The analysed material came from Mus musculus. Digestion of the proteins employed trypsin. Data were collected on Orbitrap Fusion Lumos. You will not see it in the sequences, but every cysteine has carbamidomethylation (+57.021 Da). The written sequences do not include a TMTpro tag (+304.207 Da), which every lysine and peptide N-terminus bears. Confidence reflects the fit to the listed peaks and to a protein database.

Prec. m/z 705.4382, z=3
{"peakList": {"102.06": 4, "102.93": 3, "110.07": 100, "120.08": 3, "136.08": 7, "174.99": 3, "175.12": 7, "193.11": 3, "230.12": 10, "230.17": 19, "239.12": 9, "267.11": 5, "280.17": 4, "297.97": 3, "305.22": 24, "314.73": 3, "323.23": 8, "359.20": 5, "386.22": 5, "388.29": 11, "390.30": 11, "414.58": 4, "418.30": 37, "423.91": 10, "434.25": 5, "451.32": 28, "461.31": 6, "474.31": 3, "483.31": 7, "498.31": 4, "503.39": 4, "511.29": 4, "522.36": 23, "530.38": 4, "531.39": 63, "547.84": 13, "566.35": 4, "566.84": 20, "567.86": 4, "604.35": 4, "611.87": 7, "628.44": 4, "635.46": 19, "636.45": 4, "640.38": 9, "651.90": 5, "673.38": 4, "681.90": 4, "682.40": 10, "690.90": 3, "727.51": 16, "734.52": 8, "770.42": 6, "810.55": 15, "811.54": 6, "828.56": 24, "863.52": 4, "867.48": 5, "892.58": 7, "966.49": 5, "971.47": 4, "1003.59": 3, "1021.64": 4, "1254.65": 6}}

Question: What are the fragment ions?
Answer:
* 451.32 = y1 +K
* 522.36 = y2 +A
* 635.46 = y3 +L
* 734.52 = y4 +V
* 892.58 = y6 +GT
* 418.30 = b1 +L
* 531.39 = b2 +I
* 628.44 = b3 +P
* 727.51 = b4 +V
* 828.56 = b5 +T
* 483.31 = b6++ +H
* 547.84 = b7++ +E
* 611.87 = b8++ +Q
* 640.38 = b9++ +G
* 690.90 = b10++ +T
* 566.35 = y8-H2O++
* 566.84 = y8-NH3++
* 810.55 = b5-H2O
* 474.31 = b6-H2O++
* 681.90 = b10-H2O++
* 682.40 = b10-NH3++
* 390.30 = a1
* 503.39 = a2
* 239.12 = int. TH
* 267.11 = int. HE
* 102.06 = immonium E
* 110.07 = immonium H
* 305.22 = whole tag

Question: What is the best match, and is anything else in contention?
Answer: LIPVTHEQGTVLAK, probability 99%

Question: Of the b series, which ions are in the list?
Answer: b1, b2, b3, b4, b5, b6, b7, b8, b9 and b10.

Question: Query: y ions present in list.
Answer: y1, y2, y3, y4 and y6.